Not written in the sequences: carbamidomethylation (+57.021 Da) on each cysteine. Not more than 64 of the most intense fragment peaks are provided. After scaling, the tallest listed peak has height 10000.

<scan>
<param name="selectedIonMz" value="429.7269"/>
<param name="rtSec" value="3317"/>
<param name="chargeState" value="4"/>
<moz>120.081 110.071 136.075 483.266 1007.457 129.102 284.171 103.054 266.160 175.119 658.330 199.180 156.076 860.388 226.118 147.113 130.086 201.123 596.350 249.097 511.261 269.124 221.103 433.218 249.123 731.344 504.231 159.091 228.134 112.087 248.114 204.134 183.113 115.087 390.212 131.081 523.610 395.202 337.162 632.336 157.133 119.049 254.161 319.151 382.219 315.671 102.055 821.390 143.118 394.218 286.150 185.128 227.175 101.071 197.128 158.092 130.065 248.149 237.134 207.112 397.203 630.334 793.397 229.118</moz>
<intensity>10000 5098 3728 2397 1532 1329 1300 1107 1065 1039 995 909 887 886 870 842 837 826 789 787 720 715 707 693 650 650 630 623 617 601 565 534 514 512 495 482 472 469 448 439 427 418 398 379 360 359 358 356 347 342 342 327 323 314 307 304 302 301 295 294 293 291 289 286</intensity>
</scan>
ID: FERPQYADLLAQHK (99%)
Matched intensity: 73% | Bonds covered: 9 of 13 | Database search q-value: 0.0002 | Protein's organism: Brugia malayi | Precursor neutral mass: 1714.878 Da | Residues the ladder does not order: E2-R3, P4-Q5, A7-D8, A11-Q12
Marked peaks:
120.081,imm(F)
110.071,imm(H)
136.075,imm(Y)
483.266,y4+
1007.457,b8+
129.102,y1-H2O+
284.171,y2+
266.160,y2-H2O+
658.330,b5+
199.180,int LL-CO
226.118,int PQ
147.113,y1+
130.086,y1-NH3+
201.123,int DL-CO
596.350,y5+
511.261,int ERPQ
433.218,b3+
249.123,a2+
504.231,b8++
112.087,imm(R-NH3)
523.610,y13+++
395.202,y3-NH3+
337.162,int AQH
157.133,int LA-CO
254.161,int RP
382.219,int RPQ
102.055,imm(E)
821.390,b6+
394.218,y3-H2O+
286.150,int ER
185.128,int LA
227.175,int LL
101.071,imm(Q)
630.334,a5+
793.397,a6+
229.118,int DL

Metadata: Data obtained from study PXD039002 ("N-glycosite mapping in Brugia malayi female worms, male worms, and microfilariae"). The sample was sourced from Brugia malayi. Protease used: trypsin. Fragment spectra were generated by HCD and measured on Q Exactive.